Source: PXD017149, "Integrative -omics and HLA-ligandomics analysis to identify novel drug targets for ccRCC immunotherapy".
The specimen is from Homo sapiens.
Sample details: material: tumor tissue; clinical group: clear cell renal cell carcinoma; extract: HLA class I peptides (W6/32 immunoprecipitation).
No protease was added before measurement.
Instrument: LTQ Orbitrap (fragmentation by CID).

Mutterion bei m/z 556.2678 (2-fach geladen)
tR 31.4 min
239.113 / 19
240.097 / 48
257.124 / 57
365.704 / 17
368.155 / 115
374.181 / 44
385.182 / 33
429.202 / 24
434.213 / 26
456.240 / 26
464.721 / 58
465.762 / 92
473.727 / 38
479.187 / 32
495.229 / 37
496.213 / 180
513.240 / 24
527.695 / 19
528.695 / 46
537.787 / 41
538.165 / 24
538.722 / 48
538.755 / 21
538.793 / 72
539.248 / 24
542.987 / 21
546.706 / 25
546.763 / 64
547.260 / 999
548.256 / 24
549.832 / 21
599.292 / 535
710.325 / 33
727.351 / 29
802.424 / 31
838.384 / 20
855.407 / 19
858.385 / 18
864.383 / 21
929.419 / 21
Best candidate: QQQQPQHAF, probability 99%
Modified residues: none
Formula: C48H70N16O15
Precursor error: +0.4 ppm
Share of listed intensity explained: 78%
Source protein: Cbp/p300-interacting transactivator 2 (CITED2, Q99967)
Residues: 40-48
Organism: Homo sapiens
Observed mass: 1110.521 Da
Residues the ladder does not order: P5-Q6, H7-A8
Assignments: 547.260 precursor-H2O++, 599.292 y5, 496.213 b4-NH3, 368.155 b3-NH3, 464.721 b8-H2O++, 257.124 b2, 240.097 b2-NH3, 374.181 y3, 473.727 b8++, 495.229 b4-H2O, 385.182 b3, 710.325 y6-NH3, 727.351 y6, 434.213 PQHA internal, 429.202 b7-H2O++, 513.240 b4, 929.419 b8-NH3, 838.384 y7-NH3, 855.407 y7, 239.113 b2-H2O, 858.385 b7-NH3